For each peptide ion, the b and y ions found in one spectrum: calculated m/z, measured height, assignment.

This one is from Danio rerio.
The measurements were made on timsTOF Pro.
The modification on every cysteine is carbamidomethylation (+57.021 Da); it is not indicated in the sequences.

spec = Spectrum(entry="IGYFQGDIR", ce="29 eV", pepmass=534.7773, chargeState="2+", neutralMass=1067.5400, mz_array=[288.203,334.176,403.230,460.251,481.245,588.310,735.378,781.352,898.442,955.463], intensity_array=[100,61,9,50,26,85,41,9,20,29], assignment=["y2+","b3+","y3+","y4+","b4+","y5+","y6+","b7+","y7+","y8+"])

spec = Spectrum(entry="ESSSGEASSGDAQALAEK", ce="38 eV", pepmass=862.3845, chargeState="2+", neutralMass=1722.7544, mz_array=[276.155,304.114,347.193,391.146,448.167,460.277,531.314,577.210,648.247,659.372,730.409,735.279,822.311,845.436,879.333,902.458,989.490,1076.522,1147.559,1193.455,1333.623,1377.576], intensity_array=[40,24,86,29,20,100,56,15,52,14,14,23,30,37,25,20,35,41,12,6,14,27], assignment=["y2+","b3+","y3+","b4+","b5+","y4+","y5+","b6+","b7+","y6+","y7+","b8+","b9+","y8+","b10+","y9+","y10+","y11+","y12+","b13+","y14+","b15+"])

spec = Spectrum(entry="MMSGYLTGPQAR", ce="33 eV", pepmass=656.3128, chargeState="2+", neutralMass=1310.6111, mz_array=[246.156,263.088,350.120,471.267,528.289,570.205,629.337,683.289,742.421,905.484,962.505,1049.537,1137.507], intensity_array=[10,47,28,11,32,11,100,31,8,11,31,9,27], assignment=["y2+","b2+","b3+","y4+","y5+","b5+","y6+","b6+","y7+","y8+","y9+","y10+","b11+"])

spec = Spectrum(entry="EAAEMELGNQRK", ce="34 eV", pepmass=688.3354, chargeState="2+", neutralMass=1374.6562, mz_array=[201.087,272.124,401.167,431.272,532.207,545.315,602.337,661.250,715.421,774.334,844.464,975.504,1073.457,1104.547,1175.584,1229.558], intensity_array=[20,18,25,17,44,22,100,20,47,19,31,34,10,4,4,4], assignment=["b2+","b3+","b4+","y3+","b5+","y4+","y5+","b6+","y6+","b7+","y7+","y8+","b10+","y9+","y10+","b11+"])

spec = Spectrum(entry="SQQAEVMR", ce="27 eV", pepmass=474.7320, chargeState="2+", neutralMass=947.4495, mz_array=[216.098,306.159,344.156,405.228,534.270,544.236,605.308,733.366], intensity_array=[100,85,74,24,62,25,58,27], assignment=["b2+","y2+","b3+","y3+","y4+","b5+","y5+","y6+"])

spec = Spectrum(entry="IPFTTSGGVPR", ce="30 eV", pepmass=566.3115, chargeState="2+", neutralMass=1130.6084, mz_array=[211.144,272.172,358.213,371.240,428.262,459.260,485.283,560.308,572.315,673.363,774.410,860.451,921.479,1018.532], intensity_array=[20,20,12,19,40,30,19,12,79,48,100,5,46,8], assignment=["b2+","y2+","b3+","y3+","y4+","b4+","y5+","b5+","y6+","y7+","y8+","b9+","y9+","y10+"])

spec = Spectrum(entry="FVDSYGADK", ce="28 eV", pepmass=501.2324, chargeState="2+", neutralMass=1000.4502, mz_array=[247.144,262.140,333.177,362.171,390.198,553.262,640.294,669.288,755.321,854.389], intensity_array=[32,27,87,38,50,46,100,18,28,19], assignment=["b2+","y2+","y3+","b3+","y4+","y5+","y6+","b6+","y7+","y8+"])

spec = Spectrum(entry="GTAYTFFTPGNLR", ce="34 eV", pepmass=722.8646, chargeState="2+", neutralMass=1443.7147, mz_array=[288.203,402.246,494.225,556.320,657.368,788.361,804.436,889.409,951.505], intensity_array=[80,46,54,95,77,82,72,77,100], assignment=["y2+","y3+","b5+","y5+","y6+","b7+","y7+","b8+","y8+"])

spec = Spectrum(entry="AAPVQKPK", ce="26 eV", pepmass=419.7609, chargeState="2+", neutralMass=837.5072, mz_array=[240.134,244.166,372.261,500.319,599.388,696.440], intensity_array=[6,28,73,100,46,97], assignment=["b3+","y2+","y3+","y4+","y5+","y6+"])

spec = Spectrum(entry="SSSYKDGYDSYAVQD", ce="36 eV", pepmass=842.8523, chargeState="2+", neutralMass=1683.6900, mz_array=[262.103,361.172,425.167,432.209,553.262,595.272,668.289,682.304,725.310,888.373,1003.400,1090.432], intensity_array=[56,82,72,18,67,42,100,44,89,16,98,39], assignment=["y2+","y3+","b4+","y4+","b5+","y5+","b6+","y6+","b7+","b8+","b9+","b10+"])

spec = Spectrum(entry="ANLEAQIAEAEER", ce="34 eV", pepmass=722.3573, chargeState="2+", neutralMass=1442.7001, mz_array=[299.171,304.162,428.214,433.204,499.251,504.241,627.310,633.284,704.321,740.394,811.431,817.405,945.464,1016.501,1145.543,1258.627], intensity_array=[36,78,45,43,44,20,22,40,100,25,8,9,25,12,17,8], assignment=["b3+","y2+","b4+","y3+","b5+","y4+","b6+","y5+","y6+","b7+","b8+","y7+","y8+","y9+","y10+","y11+"])

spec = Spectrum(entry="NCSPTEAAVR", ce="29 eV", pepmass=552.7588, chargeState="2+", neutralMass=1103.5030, mz_array=[274.187,275.081,345.224,362.113,416.262,545.304,646.352,743.405,830.437,831.330,990.467], intensity_array=[16,23,19,23,36,28,28,30,100,14,4], assignment=["y2+","b2+","y3+","b3+","y4+","y5+","y6+","y7+","y8+","b8+","y9+"])